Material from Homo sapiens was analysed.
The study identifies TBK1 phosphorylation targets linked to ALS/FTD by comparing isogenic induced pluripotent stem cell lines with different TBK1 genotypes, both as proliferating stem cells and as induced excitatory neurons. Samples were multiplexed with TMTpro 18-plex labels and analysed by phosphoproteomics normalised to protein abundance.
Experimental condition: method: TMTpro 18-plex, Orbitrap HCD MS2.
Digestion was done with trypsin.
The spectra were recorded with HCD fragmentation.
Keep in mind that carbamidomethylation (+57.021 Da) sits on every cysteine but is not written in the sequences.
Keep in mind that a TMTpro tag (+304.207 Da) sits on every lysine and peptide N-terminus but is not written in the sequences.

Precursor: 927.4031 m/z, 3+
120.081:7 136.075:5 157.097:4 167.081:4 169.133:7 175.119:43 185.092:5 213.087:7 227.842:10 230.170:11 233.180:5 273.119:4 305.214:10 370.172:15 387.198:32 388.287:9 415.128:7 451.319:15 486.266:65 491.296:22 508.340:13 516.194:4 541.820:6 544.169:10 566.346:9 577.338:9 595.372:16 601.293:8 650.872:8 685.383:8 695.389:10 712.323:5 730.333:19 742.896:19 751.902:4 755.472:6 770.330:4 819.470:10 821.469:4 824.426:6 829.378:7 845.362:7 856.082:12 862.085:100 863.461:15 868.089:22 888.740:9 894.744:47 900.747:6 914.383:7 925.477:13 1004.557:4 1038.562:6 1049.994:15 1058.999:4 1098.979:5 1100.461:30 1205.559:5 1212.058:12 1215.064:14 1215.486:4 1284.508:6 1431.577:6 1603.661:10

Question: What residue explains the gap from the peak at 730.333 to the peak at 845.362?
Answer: The difference is 115.029, which corresponds to aspartate (D), residue mass 115.027.

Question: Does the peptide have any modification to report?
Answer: Yes. On the peptide: phosphorylation on S7 and phosphorylation on S10.

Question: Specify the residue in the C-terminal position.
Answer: Arginine, i.e. R.

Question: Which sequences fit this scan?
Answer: KEDTAFS[+79.9663]DWS[+79.9663]DEDVPDR (confidence 99%)

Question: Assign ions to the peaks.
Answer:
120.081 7 F immonium
136.075 5 unassigned
157.097 4 unassigned
167.081 4 unassigned
169.133 7 unassigned
175.119 43 y1
185.092 5 int(PD-CO)
213.087 7 int(PD)
227.842 10 unassigned
230.170 11 unassigned
233.180 5 unassigned
273.119 4 y2-NH3
305.214 10 cleaved tag
370.172 15 y3-NH3
387.198 32 y3
388.287 9 unassigned
415.128 7 unassigned
451.319 15 unassigned
486.266 65 y4
491.296 22 b3++
508.340 13 unassigned
516.194 4 unassigned
541.820 6 b4++
544.169 10 unassigned
566.346 9 unassigned
577.338 9 b5++
595.372 16 unassigned
601.293 8 y5
650.872 8 b6++
685.383 8 b7-H3PO4++
695.389 10 unassigned
712.323 5 y6-H2O
730.333 19 y6
742.896 19 b8-H3PO4++
751.902 4 unassigned
755.472 6 unassigned
770.330 4 unassigned
819.470 10 unassigned
821.469 4 unassigned
824.426 6 unassigned
829.378 7 unassigned
845.362 7 y7
856.082 12 unassigned
862.085 100 unassigned
863.461 15 unassigned
868.089 22 unassigned
888.740 9 unassigned
894.744 47 p-H3PO4+++
900.747 6 unassigned
914.383 7 y8-H3PO4
925.477 13 unassigned
1004.557 4 unassigned
1038.562 6 unassigned
1049.994 15 unassigned
1058.999 4 unassigned
1098.979 5 b13-H3PO4++
1100.461 30 y9-H3PO4
1205.559 5 unassigned
1212.058 12 unassigned
1215.064 14 unassigned
1215.486 4 y10-H3PO4
1284.508 6 unassigned
1431.577 6 unassigned
1603.661 10 unassigned